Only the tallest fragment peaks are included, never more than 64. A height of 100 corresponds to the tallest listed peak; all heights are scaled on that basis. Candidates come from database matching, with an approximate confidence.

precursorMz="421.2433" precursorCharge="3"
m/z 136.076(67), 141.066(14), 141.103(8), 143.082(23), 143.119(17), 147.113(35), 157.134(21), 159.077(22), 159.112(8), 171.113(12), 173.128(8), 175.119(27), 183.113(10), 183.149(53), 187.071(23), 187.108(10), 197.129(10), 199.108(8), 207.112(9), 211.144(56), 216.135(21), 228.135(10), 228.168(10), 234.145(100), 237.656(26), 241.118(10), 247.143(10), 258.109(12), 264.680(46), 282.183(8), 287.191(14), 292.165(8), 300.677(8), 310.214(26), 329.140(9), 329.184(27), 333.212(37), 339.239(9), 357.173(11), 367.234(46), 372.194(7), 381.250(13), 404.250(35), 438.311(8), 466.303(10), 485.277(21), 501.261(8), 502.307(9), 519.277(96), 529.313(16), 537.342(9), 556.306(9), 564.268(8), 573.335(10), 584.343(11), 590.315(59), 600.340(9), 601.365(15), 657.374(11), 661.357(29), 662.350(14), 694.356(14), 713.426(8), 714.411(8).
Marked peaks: 136.08 = imm(Y) | 143.08 = int(AA) | 143.12 = int(VA-CO) | 147.11 = y1 | 159.08 = int(AN(deam)-CO) | 159.11 = int(VS-CO) | 171.11 = int(VA) | 183.15 = int(PL-CO) | 187.07 = int(AN(deam)) | 187.11 = int(VS) | 211.14 = int(PL) | 216.14 = y2-H2O | 234.15 = y2 | 258.11 = int(AAN(deam)) | 292.17 = b2 | 310.21 = int(PLV) | 333.21 = y3 | 339.24 = int(KPL) | 372.19 = b3-NH3 | 381.25 = int(PLVA) | 404.25 = y4 | 438.31 = int(KPLV) | 485.28 = b4-NH3 | 501.26 = y5-H2O | 502.31 = b4 | 519.28 = y5 | 584.34 = b5-NH3 | 590.32 = y6 | 601.37 = b5 | 661.36 = y7
Peptide call: YKPLVAAN(deam)AVSK [99%]
PTMs: deamidation on N8
Precursor mass error: +0.2 ppm
Matched intensity: 64%
Bond coverage: 9 of 11
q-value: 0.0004
Protein: Multidrug efflux system (acrA, Q1LHB6)
Position in protein: 126-137
Measured neutral mass: 1260.708 Da
Residues whose order the peaks leave open: Y1-K2, P3-L4

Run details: Sample organism: Cupriavidus metallidurans CH34. Sample conditions: medium: Tris-buffered mineral salt medium with sodium gluconate. Digest: trypsin. Instrument = Orbitrap Exploris 480; fragmentation = HCD.